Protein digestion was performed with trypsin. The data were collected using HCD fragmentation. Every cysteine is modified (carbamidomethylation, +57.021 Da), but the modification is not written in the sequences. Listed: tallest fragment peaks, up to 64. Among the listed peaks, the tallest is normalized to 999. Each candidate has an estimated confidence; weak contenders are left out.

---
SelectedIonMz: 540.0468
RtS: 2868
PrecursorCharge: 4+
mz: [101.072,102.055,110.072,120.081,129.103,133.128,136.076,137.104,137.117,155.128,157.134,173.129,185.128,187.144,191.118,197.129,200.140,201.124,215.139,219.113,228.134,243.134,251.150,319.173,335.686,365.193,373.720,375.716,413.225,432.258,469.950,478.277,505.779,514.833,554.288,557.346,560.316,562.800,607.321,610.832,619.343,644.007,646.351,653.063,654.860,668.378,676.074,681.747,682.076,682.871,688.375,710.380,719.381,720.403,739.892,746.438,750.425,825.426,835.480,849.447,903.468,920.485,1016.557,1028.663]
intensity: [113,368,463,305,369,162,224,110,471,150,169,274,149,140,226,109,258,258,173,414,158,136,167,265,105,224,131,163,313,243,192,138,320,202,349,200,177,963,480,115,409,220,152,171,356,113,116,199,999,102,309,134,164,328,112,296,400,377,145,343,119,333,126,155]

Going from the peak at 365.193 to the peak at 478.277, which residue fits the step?
The peaks are 113.084 apart, matching leucine or isoleucine (L/I) with residue mass 113.084.

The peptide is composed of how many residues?
The peptide has 19 residues.

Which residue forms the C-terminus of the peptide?
Arginine, R.

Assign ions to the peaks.
101.07 (imm Q); 102.06 (imm E); 110.07 (imm H); 157.13 (AL-CO internal); 173.13 (IS-CO internal); 185.13 (AL internal); 200.14 (a2); 201.12 (IS internal); 215.14 (LE-CO internal); 228.13 (b2); 243.13 (LE internal); 251.15 (LH internal); 319.17 (y3); 335.69 (y6-H2O++); 365.19 (b3); 432.26 (y4); 478.28 (b4); 505.78 (y9++); 554.29 (y10-NH3++); 560.32 (y5); 562.80 (y10++); 607.32 (b5); 610.83 (y11-NH3++); 619.34 (y11++); 646.35 (y12-NH3++); 654.86 (y12++); 688.38 (y6); 710.38 (y13-H2O++); 719.38 (y13++); 720.40 (b6); 825.43 (y7); 849.45 (b7); 920.49 (b8)

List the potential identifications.
1) NLHLELEALNGKHQQISGR (99%)

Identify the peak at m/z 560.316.
m/z 560.316 corresponds to y5, i.e. the last 5 residues (QISGR), charge 1+.